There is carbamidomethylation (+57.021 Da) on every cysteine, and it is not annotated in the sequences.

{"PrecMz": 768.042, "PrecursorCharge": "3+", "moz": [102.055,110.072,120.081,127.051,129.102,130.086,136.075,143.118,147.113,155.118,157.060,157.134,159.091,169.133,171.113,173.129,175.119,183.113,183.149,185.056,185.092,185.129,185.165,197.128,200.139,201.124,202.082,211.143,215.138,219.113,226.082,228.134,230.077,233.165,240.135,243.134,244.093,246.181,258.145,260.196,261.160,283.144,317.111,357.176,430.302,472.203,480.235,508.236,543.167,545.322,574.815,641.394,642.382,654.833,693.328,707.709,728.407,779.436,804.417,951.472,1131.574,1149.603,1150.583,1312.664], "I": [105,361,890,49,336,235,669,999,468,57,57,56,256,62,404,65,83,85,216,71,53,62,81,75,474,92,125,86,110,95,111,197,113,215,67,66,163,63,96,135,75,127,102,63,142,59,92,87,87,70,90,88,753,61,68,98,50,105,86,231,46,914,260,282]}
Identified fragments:
147.11,y_1 +K
260.20,y_2 +I
430.30,y_4 +GL
545.32,y_5 +N(+0.98)
642.38,y_6 +P
779.44,y_7 +H
1149.60,y_10 +PSW
1312.66,y_11 +Y
171.11,b_2 +GL
258.15,b_3 +S
129.10,y_1-H2O
130.09,y_1-NH3
240.14,b_3-H2O
143.12,a_2
173.13,internal LS-CO
183.11,internal LS-H2O
185.09,internal PS
201.12,internal LS
202.08,internal SN
215.14,internal EL-CO
226.08,internal NE-H2O
230.08,internal ND
233.17,internal LF-CO
243.13,internal EL
244.09,internal NE
261.16,internal LF
317.11,internal SND
357.18,internal NEL
472.20,internal DNEL
102.06,imm(E)
110.07,imm(H)
120.08,imm(F)
136.08,imm(Y)
159.09,imm(W)
Interpretation: GLSNDNELFYPSWHPN(+0.98)GLIK, 98%
Elemental formula: C106H152N26O32; Calculated mass: 2301.1066 Da; Bonds covered: 10 of 19; From protein: Uricase (DASC09_028280, A0AAV5QMX0); Measured neutral mass: 2301.104 Da

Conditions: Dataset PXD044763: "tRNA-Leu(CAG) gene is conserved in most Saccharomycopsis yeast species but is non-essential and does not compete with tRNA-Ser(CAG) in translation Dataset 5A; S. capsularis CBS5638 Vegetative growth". The sample was sourced from Saccharomycopsis capsularis. Recorded for this sample: strain: CBS5638; material: cells; time: 3 days (vegetative growth); medium: YPD agar. The peptides result from digestion with trypsin. Tandem mass spectra were obtained on Q Exactive. Peaks come from MaxQuant's processed lists, in which most multiply charged fragments are given as 1+.